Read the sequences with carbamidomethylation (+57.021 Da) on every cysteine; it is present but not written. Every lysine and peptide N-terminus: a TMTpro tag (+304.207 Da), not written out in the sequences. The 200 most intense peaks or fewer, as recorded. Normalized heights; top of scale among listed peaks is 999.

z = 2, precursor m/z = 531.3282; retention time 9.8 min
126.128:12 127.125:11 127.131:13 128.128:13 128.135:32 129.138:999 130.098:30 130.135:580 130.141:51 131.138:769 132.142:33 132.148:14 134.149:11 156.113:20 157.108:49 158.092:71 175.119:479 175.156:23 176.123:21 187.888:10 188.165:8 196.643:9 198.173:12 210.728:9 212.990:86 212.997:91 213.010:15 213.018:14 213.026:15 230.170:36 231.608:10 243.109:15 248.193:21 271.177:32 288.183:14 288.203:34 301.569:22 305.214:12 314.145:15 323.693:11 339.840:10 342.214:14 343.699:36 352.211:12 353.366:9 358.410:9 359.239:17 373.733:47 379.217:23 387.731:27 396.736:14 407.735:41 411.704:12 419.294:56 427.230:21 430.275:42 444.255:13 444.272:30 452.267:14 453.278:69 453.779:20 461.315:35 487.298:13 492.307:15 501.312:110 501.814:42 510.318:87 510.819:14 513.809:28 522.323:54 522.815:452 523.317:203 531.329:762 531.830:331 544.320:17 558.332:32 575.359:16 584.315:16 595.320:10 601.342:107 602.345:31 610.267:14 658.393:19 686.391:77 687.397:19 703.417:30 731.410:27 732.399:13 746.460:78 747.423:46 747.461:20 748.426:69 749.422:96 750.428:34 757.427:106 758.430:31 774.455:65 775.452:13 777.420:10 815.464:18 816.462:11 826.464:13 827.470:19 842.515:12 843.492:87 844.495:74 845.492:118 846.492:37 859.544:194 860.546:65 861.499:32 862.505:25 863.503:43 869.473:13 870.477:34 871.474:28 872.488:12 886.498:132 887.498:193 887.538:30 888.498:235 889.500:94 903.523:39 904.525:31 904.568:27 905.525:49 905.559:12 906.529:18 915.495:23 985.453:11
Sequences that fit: {"RGGQALR": "high, 99%"}
Modified residues: only the fixed ones
Precursor error: -0.7 ppm
Bonds covered: 6 of 6
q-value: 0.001
Organism: Rattus norvegicus
Stretches of unproven order: none
Labelled peaks: 126.128 -> reporter ion, 127.125 -> reporter ion, 127.131 -> reporter ion, 128.128 -> reporter ion, 128.135 -> reporter ion, 129.138 -> reporter ion, 130.135 -> reporter ion, 130.141 -> reporter ion, 131.138 -> reporter ion, 132.142 -> reporter ion, 132.148 -> reporter ion, 134.149 -> reporter ion, 157.108 -> y1-H2O, 158.092 -> y1-NH3, 175.119 -> y1, 176.123 -> y1 isotope, 243.109 -> int GGQ, 271.177 -> y2-NH3, 288.203 -> y2, 305.214 -> tag ion, 314.145 -> int GGQA, 342.214 -> y3-NH3, 343.699 -> b4-NH3²⁺, 352.211 -> b4²⁺, 359.239 -> y3, 379.217 -> b5-NH3²⁺, 387.731 -> b5²⁺, 444.272 -> b6²⁺, 461.315 -> b1, 487.298 -> y4, 501.312 -> b2-NH3, 522.323 -> precursor-H2O²⁺, 522.815 -> precursor-NH3²⁺, 523.317 -> precursor-NH3²⁺ isotope, 531.329 -> precursor²⁺, 531.830 -> precursor²⁺ isotope, 544.320 -> y5, 558.332 -> b3-NH3, 575.359 -> b3, 584.315 -> y6-NH3, 601.342 -> y6, 602.345 -> y6 isotope, 686.391 -> b4-NH3, 687.397 -> b4-NH3 isotope, 703.417 -> b4, 746.460 -> a5, 747.461 -> a5 isotope, 757.427 -> b5-NH3, 758.430 -> b5-NH3 isotope, 774.455 -> b5, 775.452 -> b5 isotope, 859.544 -> a6, 860.546 -> a6 isotope, 887.538 -> b6

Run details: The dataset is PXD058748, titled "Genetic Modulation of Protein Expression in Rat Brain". This sample is of Rattus norvegicus origin. Sample details: material: whole brain. The digest was prepared with trypsin. The mass spectrometer used was Orbitrap Fusion, with HCD as the fragmentation method.